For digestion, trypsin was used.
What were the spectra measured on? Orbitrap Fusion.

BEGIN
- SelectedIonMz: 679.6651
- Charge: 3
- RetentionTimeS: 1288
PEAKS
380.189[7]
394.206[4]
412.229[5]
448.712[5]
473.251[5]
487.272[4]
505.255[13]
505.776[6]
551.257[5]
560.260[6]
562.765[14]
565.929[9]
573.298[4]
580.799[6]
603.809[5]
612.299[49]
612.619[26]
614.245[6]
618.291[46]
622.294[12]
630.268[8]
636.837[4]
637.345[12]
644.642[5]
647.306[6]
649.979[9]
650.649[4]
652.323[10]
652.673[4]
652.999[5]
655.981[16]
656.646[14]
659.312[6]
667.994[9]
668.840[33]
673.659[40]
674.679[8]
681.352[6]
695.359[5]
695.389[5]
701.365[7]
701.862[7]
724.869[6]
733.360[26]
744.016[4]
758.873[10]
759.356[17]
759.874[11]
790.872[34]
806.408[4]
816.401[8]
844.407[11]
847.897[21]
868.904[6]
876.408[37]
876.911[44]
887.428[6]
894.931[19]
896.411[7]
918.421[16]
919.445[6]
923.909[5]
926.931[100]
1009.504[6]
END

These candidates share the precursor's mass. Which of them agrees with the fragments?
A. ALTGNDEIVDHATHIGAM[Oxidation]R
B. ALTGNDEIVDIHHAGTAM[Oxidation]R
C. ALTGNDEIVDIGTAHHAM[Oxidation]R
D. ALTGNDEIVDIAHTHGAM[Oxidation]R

Answer: B
b and y ions matched to peaks: 10 for A, 15 for B, 12 for C and 12 for D.

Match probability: 0.99
Interpreted peaks: 448.712 = y8^2, 473.251 = y9-64^2, 505.255 = y9^2, 551.257 = y5, 562.765 = y10^2, 612.299 = y11^2, 618.291 = y17^3, 622.294 = y6, 636.837 = y12-64^2, 655.981 = y18^3, 668.840 = y12^2, 673.659 = prec-18^3, 695.359 = y7-64, 701.365 = y13-64^2, 701.862 = y13-64^2 isotope, 733.360 = y13^2, 758.873 = y14-64^2, 759.356 = y7, 790.872 = y14^2, 844.407 = y16-64^2, 847.897 = y15^2, 876.408 = y16^2, 876.911 = y16^2 isotope, 894.931 = y17-64^2, 896.411 = y8, 918.421 = y17-17^2, 926.931 = y17^2, 1009.504 = y9